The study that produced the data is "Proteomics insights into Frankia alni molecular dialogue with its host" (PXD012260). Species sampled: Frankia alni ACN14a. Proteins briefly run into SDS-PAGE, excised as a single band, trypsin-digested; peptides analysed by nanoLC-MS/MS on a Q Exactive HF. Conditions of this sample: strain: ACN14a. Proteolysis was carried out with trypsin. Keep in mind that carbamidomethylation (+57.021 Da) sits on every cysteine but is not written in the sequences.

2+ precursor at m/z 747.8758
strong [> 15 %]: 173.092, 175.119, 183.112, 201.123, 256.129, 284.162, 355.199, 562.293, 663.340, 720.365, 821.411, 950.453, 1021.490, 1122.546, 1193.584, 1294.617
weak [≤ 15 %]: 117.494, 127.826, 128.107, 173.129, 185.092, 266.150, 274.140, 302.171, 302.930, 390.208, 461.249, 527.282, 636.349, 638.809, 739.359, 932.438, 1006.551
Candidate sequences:
1. VTTATAETGTTANTR 99%
Modified residues: none | Calculated monoisotopic mass: 1493.7322 Da | Explained intensity: 94% | Backbone bonds with an ion: 12 of 14 | Species: Frankia alni | Order not fixed by the main ion series: V1-T2, N13-T14
Labelled peaks: 950.45 is y9; 1021.49 is y10; 821.41 is y8; 1122.55 is y11; 720.37 is y7; 284.16 is b3-H2O; 1193.58 is y12; 173.09 is int(TA); 201.12 is b2; 175.12 is y1; 355.20 is b4-H2O; 183.11 is b2-H2O; 256.13 is int(TTA-H2O); 663.34 is y6; 1294.62 is y13; 562.29 is y5; 173.13 is a2; 461.25 is y4; 932.44 is y9-H2O; 739.36 is p-NH3++; 390.21 is y3; 274.14 is int(TTA); 302.17 is b3; 638.81 is y13-H2O++; 527.28 is b6-H2O